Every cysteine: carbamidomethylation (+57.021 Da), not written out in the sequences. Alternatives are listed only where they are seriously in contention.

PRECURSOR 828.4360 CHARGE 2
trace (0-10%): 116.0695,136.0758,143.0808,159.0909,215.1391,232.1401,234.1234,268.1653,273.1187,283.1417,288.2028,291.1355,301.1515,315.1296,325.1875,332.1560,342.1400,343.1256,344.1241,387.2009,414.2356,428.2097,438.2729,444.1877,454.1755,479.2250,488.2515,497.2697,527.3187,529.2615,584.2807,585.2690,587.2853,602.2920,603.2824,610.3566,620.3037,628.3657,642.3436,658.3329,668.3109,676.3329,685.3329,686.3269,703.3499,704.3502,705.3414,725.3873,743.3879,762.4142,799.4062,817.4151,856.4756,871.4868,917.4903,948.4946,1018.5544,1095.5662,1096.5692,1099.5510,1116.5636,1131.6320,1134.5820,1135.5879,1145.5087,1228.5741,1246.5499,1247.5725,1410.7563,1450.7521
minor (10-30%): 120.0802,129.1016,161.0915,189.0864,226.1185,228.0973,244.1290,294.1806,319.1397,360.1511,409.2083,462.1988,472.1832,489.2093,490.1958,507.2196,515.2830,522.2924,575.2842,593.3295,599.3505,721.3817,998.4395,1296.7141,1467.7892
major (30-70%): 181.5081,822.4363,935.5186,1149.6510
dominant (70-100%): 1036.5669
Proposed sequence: STGNFLTLTQAIDKF
Certainty: firm, 99%
Other contenders: none
Modified residues: none
Mass error: +0.5 ppm
Matched intensity: 61%
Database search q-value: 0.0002
From protein: Leucine--tRNA ligase, cytoplasmic (LARS1, Q9P2J5)
Species: Homo sapiens
Observed mass: 1654.857 Da
Termini: one end was not made by the enzyme
Stretches of unproven order: S1-T2, K14-F15
Marked peaks:
mz,ion
120.0802,immonium F
161.0915,a2
189.0864,b2
215.1391,LT internal
228.0973,b3-H2O
244.1290,DK internal
273.1187,TGN internal
283.1417,TQA-H2O internal
294.1806,y2
301.1515,TQA internal
319.1397,GNF internal
332.1560,a4
342.1400,b4-H2O
343.1256,b4-NH3
360.1511,b4
409.2083,y3
414.2356,LTQA internal
479.2250,a5
489.2093,b5-H2O
490.1958,b5-NH3
507.2196,b5
522.2924,y4
593.3295,y5
602.2920,b6-H2O
603.2824,b6-NH3
620.3037,b6
721.3817,y6
725.3873,y13-H2O++
817.4151,b8-NH3
822.4363,y7
935.5186,y8
1018.5544,y9-H2O
1036.5669,y9
1116.5636,b11-H2O
1131.6320,y10-H2O
1134.5820,b11
1135.5879,b11 iso1
1149.6510,y10
1296.7141,y11
1410.7563,y12
1450.7521,y13-NH3
1467.7892,y13

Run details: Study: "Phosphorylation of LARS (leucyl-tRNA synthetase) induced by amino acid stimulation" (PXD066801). Sample source (organism): Homo sapiens. The study asks which post-translational modifications leucyl-tRNA synthetase (LARS) acquires when cells are stimulated with amino acids, linked to its lysosomal, mTORC1-activating role. FLAG-tagged LARS expressed in HEK293T cells was affinity-purified after 24 h amino acid starvation or after 1 h amino acid restimulation, and the LARS gel band was analysed for phosphorylation. Sample details: strain: HEK293T; material: cells; genotype: overexpression of FLAG-tagged LARS; extract: anti-FLAG affinity purification, in-gel digest of LARS band. The proteins had been digested by trypsin. The instrument in this experiment was Orbitrap Eclipse.